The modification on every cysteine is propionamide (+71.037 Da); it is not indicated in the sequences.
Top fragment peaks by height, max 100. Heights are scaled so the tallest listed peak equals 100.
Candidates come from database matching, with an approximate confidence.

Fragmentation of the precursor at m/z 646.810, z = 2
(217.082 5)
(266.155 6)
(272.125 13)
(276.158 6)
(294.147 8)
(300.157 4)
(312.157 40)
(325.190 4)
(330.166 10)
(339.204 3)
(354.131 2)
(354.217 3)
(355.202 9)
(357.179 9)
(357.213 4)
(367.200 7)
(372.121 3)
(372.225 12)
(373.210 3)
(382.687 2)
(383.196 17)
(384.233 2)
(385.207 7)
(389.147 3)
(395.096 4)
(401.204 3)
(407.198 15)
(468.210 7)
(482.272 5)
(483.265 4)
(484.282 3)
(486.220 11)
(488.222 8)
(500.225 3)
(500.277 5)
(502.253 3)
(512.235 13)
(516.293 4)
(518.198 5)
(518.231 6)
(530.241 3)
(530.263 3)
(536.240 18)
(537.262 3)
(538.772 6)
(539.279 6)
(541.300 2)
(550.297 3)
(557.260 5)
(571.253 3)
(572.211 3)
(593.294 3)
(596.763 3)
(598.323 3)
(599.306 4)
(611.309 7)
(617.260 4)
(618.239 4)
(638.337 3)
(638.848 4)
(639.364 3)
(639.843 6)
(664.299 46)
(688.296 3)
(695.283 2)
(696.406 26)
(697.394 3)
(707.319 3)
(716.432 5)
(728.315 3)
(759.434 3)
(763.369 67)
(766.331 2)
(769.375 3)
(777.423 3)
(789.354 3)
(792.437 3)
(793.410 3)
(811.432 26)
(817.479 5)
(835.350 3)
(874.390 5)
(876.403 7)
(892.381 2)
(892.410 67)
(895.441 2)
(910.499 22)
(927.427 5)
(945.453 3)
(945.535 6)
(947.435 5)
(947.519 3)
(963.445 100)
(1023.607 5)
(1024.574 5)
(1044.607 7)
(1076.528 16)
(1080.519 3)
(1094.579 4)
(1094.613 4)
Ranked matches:
* ESIAEVQEMEK [very strong]
PTMs: none
Calculated mass: 1291.5966 Da
Bonds covered: 8 of 10
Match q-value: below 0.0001
Observed mass: 1291.605 Da
Peak identities:
| m/z | ion |
|---|---|
| 963.445 | y8 |
| 892.410 | y7 |
| 763.369 | y6 |
| 664.299 | y5 |
| 312.157 | b3-H2O |
| 536.240 | y4 |
| 383.196 | b4-H2O |
| 1076.528 | y9 |
| 407.198 | y3 |
| 512.235 | b5-H2O |
| 486.220 | internal EVQE |
| 330.166 | b3 |
| 357.179 | internal EVQ |
| 488.222 | internal VQEM |
| 611.309 | b6-H2O |
| 539.279 | y9²⁺ 13C |
| 518.231 | y4-H2O |
| 538.772 | y9²⁺ |
| 276.158 | y2 |
| 874.390 | y7-H2O |
| 217.082 | b2 |
| 300.157 | internal AEV |
| 401.204 | b4 |
| 389.147 | internal QEM |
| 530.241 | b5 |
| 530.263 | y9-NH3²⁺ |
| 373.210 | a4 |
| 502.253 | a5 |

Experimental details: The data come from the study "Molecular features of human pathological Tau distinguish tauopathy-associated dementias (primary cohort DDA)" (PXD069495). Species sampled: Homo sapiens. The protein sample was treated with trypsin for digestion. Acquired on timsTOF Pro.